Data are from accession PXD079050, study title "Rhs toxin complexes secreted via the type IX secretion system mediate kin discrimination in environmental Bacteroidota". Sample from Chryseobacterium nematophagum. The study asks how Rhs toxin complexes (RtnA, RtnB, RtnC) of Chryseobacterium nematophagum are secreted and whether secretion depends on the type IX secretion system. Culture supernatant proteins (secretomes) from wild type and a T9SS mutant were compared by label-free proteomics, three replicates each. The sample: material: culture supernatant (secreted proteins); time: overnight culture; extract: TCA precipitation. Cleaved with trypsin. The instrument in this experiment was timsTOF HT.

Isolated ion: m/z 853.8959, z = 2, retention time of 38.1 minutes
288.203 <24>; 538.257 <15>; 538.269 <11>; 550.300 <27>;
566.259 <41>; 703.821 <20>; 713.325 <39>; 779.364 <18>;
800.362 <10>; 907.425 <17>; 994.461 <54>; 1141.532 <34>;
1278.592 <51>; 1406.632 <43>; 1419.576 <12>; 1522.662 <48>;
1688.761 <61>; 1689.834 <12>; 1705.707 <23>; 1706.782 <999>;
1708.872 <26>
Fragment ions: 288.203: y2; 550.300: y4; 779.364: y6; 907.425: y7; 994.461: y8; 1141.532: y9; 1278.592: y10; 1522.662: y12; 566.259: b5; 713.325: b6; 800.362: b7; 1419.576: b12; 1706.782: prec
Top hit: ALDEHFSQNDFDLR, 0.99
PTMs: none | Formula: C74H107N21O26 | Theoretical neutral mass: 1705.7696 Da | Error: +4.5 ppm | Share of listed intensity explained: 87% | Bond coverage: 8 of 13 | Protein match: Glucose-6-phosphate isomerase (pgi, A0A3M7TDS9) | Position in protein: 15-28 | Taxon: Chryseobacterium nematophagum